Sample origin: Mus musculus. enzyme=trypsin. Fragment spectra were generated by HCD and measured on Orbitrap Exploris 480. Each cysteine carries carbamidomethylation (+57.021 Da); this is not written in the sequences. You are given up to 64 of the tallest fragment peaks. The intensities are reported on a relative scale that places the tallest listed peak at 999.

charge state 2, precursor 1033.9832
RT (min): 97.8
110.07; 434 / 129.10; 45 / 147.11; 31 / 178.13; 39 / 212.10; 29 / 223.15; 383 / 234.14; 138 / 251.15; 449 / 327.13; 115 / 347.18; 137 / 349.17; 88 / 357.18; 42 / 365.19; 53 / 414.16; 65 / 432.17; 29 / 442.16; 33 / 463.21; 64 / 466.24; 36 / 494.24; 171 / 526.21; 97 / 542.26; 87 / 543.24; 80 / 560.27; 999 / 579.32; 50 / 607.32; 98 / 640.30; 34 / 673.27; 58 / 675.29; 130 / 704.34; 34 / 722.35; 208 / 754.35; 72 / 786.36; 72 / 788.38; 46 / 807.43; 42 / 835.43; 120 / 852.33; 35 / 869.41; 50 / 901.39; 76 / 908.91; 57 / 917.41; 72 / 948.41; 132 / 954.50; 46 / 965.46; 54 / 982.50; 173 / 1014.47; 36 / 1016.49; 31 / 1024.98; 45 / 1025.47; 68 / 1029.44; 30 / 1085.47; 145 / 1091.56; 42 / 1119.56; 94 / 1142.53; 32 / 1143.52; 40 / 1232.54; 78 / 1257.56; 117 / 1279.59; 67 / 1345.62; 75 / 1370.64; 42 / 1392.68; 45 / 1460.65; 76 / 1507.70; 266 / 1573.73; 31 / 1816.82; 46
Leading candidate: HLNEIDLFHCIDPNDSK
Certainty: 99%
Modifications: only the fixed ones
Calculated mass: 2065.9527 Da
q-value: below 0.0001
Source protein: Prostaglandin E synthase 3 (Ptges3, Q9R0Q7)
Protein positions: 49-65
Assigned peaks: {"y5": 560.27, "b2": 251.15, "immonium H": 110.07, "a2": 223.15, "b12": 1507.70, "b6": 722.35, "b8": 982.50, "b4": 494.24, "y9": 1085.47, "y2": 234.14, "b3-H2O": 347.18, "y8": 948.41, "y6": 675.29, "b7": 835.43, "internal DPN": 327.13, "b5": 607.32, "internal HCID": 526.21, "b9": 1119.56, "y3": 349.17, "y5-H2O": 542.26, "y9 2+": 543.24, "y10": 1232.54, "y12": 1460.65, "y11": 1345.62, "b15 2+": 917.41, "b12 2+": 754.35, "parent-NH3 2+": 1025.47, "b10": 1279.59, "internal PNDS": 414.16, "y4": 463.21, "y15 2+": 908.91, "y16 2+": 965.46, "b3": 365.19, "a5": 579.32, "a8": 954.50, "y7": 788.38, "y15": 1816.82, "b11": 1392.68, "y1-H2O": 129.10, "parent-H2O 2+": 1024.98, "internal LNE": 357.18, "a7": 807.43, "a9": 1091.56, "a4": 466.24, "b10 2+": 640.30, "b6-H2O": 704.34, "internal DPND": 442.16, "y1": 147.11, "y13": 1573.73, "internal PN": 212.10}